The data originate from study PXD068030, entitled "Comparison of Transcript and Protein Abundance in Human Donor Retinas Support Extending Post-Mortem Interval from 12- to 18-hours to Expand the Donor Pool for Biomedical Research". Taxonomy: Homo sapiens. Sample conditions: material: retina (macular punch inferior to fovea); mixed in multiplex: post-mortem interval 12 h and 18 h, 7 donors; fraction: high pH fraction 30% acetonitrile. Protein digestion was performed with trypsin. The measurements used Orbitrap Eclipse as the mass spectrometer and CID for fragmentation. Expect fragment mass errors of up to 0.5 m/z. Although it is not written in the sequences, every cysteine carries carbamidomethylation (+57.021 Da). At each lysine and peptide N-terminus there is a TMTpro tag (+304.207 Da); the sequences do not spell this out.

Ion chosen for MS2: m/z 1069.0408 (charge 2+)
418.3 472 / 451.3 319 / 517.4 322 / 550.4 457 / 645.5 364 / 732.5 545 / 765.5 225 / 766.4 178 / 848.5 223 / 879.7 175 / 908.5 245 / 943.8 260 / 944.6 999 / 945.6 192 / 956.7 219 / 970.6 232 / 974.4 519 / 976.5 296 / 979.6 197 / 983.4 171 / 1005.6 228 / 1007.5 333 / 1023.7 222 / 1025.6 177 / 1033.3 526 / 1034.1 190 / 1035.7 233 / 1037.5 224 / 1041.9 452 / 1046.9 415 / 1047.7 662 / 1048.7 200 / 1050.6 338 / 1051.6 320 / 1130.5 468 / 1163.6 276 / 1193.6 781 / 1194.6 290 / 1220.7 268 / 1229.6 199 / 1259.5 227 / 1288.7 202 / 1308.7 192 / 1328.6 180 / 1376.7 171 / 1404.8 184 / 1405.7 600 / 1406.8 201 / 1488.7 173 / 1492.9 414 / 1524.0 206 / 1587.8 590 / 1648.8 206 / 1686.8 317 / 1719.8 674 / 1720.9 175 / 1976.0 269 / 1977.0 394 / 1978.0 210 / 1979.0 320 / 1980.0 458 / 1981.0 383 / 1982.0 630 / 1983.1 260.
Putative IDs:
* LACCVVGVCGPGLWER | 0.90
Mods: only the fixed ones
Theoretical neutral mass: 2136.0603 Da
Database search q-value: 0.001
Source protein: Extracellular superoxide dismutase [Cu-Zn] (SOD3, P08294)
Location: 205-220
Neutral mass: 2136.067 Da
Order not shown by the fragments: G7-V8, C9-R16
Ions assigned:
m/z 1719.8: y15
m/z 974.4: y8
m/z 418.3: b1
m/z 1130.5: y10
m/z 1007.5: b6
m/z 1163.6: b8
m/z 908.5: b5
m/z 1648.8: y14
m/z 1229.6: y11
m/z 979.6: a6
m/z 1328.6: y12
m/z 1720.9: y15 M+1
m/z 1488.7: y13